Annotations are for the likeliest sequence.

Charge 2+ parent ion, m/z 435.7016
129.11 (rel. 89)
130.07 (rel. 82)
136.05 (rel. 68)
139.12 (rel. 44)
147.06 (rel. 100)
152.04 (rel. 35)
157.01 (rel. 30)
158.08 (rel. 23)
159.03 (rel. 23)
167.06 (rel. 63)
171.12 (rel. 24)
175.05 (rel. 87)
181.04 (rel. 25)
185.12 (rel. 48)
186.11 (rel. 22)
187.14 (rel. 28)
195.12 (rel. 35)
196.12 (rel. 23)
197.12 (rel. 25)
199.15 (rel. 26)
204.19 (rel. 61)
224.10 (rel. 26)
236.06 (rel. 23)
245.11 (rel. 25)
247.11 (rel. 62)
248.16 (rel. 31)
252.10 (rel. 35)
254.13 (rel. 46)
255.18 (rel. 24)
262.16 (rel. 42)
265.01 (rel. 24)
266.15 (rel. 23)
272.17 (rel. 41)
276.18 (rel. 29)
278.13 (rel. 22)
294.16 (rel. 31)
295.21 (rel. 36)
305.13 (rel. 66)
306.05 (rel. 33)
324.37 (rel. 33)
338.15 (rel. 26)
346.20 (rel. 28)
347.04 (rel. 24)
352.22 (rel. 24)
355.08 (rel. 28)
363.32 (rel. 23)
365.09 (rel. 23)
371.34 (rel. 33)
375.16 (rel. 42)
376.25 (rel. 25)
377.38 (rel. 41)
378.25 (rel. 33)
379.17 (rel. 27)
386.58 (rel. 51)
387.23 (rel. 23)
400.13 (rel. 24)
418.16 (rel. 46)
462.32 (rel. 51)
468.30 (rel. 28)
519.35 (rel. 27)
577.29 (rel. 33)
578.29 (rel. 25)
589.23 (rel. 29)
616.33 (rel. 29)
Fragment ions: 147.06 = y1 +K; 204.19 = y2 +G; 305.13 = y3 +T; 418.16 = y4 +L; 519.35 = y5 +T; 265.01 = b2 +S[Phospho]P; 167.06 = b2-H3PO4; 254.13 = b3-H3PO4; 355.08 = b4-H3PO4; 468.30 = b5-H3PO4; 352.22 = b3 or y7++; 386.58 = precursor-H3PO4++
Top candidate: S[Phospho]PSTLTGK (very likely); alternatively SPS[Phospho]TLTGK (long shot)
The site of the modification is ambiguous.
PTMs: phosphorylation on S1
Elemental formula: C33H60N9O16P
Theoretical neutral mass: 869.3896 Da
Error: -1.1 ppm
Bonds covered: 6 of 7
From protein: Signal-induced proliferation-associated 1-like protein 2 (Sipa1l2, Q80TE4)
Location: 1650-1657
Organism: Mus musculus
Precursor neutral mass: 869.389 Da

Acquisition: The sample analysed here came from Mus musculus. What were the spectra measured on? Orbitrap Fusion Lumos. Fragment m/z values are accurate only to about 0.5.